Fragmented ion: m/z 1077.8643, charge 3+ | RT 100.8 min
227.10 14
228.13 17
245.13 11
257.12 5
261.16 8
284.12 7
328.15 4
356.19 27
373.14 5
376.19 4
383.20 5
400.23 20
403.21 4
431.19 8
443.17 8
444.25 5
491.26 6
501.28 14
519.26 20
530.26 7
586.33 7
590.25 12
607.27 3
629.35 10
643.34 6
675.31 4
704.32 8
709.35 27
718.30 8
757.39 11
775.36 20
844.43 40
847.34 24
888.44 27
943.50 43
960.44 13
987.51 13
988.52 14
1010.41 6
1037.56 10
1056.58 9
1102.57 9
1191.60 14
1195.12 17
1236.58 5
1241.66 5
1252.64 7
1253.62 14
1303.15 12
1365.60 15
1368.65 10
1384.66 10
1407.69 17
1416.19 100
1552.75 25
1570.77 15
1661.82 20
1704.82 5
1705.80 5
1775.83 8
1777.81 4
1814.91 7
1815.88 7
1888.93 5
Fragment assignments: 261.16 y2, 376.19 y3, 704.32 y6, 775.36 y7, 888.44 y8, 987.51 y9, 1191.60 y11, 709.35 y13++, 1661.82 y15, 444.25 b4, 1253.62 b11, 1384.66 b12, 1570.77 b14, 1552.75 b14-H2O, 284.12 int(PEG), 431.19 int(FPEG), 530.26 int(PEGFV), 675.31 int(PFPEGF), 988.52 y9 isotope
Assignment: TTQLIEMLHADMSVPFPEGFVIANDVDNK - 0.90
PTMs: none | Monoisotopic mass: 3230.5628 Da | Precursor error: +2.6 ppm | Backbone bonds with an ion: 12 of 28 | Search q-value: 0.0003 | Protein: RNA cytosine C(5)-methyltransferase NSUN2 (Nsun2, Q1HFZ0) | Protein positions: 191-219
Probable second peptide in the scan: VQQYPFTEDQEIPETDWEVYLRETANAIVSQQTPQR (4+), giving 228.13 b2, 356.19 b3, 400.23 y3, 501.28 y4, 519.26 b4, 757.39 y6, 844.43 y7, 943.50 y8, 1056.58 y9, 1241.66 y11, 1365.60 b11

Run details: Species: Mus musculus. Experimental condition: material: nuclear extract; extract: GFP-trap immunoprecipitate. The protease used was trypsin. Data were collected with HCD fragmentation on Q Exactive HF-X.